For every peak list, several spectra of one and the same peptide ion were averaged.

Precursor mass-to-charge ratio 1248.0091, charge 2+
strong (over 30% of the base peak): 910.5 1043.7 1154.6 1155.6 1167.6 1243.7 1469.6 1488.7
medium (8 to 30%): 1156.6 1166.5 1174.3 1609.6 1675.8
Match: (+28.03)-SRS(+79.97)EINDEDEAS(+79.97)GEEELLEK(+28.03)
Estimated confidence: speculative
Alternatives: (+28.03)-S(+79.97)RSEINDEDEAS(+79.97)GEEELLEK(+28.03) [speculative]
Localization is not certain.
Ions assigned, assuming the first: 1154.6 [b9+] | 910.5 [b7+] | 1243.7 [y11-H3PO4+] | 1043.7 [y9-H3PO4+] | 1155.6 [b9+ isotope] | 1609.6 [b14-H3PO4+]

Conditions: Taxon: Arabidopsis thaliana. Fragmentation type: CID. Fragments were measured at unit resolution, so match them within 0.5 m/z.